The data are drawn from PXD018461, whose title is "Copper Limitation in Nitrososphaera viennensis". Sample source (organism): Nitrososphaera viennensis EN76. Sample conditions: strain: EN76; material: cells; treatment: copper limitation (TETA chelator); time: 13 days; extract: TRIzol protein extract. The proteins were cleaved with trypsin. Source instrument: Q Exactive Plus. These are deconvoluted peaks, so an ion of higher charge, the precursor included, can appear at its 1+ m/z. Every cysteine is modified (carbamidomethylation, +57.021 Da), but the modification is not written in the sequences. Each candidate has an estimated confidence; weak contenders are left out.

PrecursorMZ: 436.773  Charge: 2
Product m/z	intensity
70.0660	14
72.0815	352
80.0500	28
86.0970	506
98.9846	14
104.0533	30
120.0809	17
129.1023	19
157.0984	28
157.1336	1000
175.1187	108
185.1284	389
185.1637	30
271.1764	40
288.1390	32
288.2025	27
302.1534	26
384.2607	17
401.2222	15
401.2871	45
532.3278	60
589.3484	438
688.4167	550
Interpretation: AIVGMLLR
Match probability: 99%
Modifications: none
Elemental formula: C39H73N11O9S
Cleavages seen: 6 of 7
Source protein: Putative [LysW]-aminoadipate/[LysW]-glutamate kinase (argB, A0A060HQX8)
Protein's organism: Nitrososphaera viennensis
Observed mass: 871.531 Da
Fragment ions:
175.1187,y1
288.2025,y2
401.2871,y3
532.3278,y4
589.3484,y5
688.4167,y6
185.1284,b2
271.1764,y2-NH3
384.2607,y3-NH3
157.1336,a2
129.1023,internal-VG-CO
157.0984,internal-VG
288.1390,internal-VGM
302.1534,internal-GML
401.2222,internal-IVGM
72.0815,immonium V
86.0970,immonium L/I
104.0533,immonium M